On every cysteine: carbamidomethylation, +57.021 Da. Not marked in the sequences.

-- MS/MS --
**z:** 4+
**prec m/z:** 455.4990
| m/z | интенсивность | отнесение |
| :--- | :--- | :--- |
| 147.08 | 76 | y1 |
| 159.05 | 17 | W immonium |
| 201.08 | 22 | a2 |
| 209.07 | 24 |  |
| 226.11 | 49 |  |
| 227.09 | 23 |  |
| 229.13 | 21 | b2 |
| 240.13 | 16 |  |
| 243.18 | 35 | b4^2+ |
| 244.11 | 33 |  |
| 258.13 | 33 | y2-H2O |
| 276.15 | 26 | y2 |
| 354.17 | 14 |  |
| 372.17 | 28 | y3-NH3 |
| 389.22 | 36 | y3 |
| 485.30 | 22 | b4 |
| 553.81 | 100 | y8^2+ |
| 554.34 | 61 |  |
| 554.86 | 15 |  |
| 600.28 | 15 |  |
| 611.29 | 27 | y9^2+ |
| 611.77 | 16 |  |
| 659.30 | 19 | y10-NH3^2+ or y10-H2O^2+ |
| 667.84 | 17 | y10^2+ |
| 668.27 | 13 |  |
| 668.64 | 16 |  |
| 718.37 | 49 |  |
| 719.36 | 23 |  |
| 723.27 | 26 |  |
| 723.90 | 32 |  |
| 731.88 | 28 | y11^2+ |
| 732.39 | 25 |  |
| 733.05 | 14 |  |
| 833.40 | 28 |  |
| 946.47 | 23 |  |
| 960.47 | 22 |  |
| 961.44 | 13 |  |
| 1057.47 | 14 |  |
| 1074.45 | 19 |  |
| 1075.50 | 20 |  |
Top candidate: IDKQIDFRLWDLEK
Confidence: firm, 99%
Modified residues: none; Formula: C84H131N21O24; Calculated monoisotopic mass: 1817.9676 Da; Intensity explained: 45%; Order not shown by the fragments: I1-D2, F7-D11

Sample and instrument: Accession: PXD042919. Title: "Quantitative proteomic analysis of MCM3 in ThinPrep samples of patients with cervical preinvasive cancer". The sample was prepared from Homo sapiens. Pilot clinical proteomics study testing whether proteins measured in residual ThinPrep cervical cytology samples (notably MCM3 and EVPL) can discriminate women with no lesion (NILM), ASC-US and low-grade lesion or worse (≥LSIL). These runs are the label-free DDA shotgun analyses of individual patient ThinPrep samples, measured in monthly batches on two Orbitrap instruments; targeted PRM was used for quantification. Enzyme: trypsin. Fragments were measured at unit resolution, so match them within 0.5 m/z.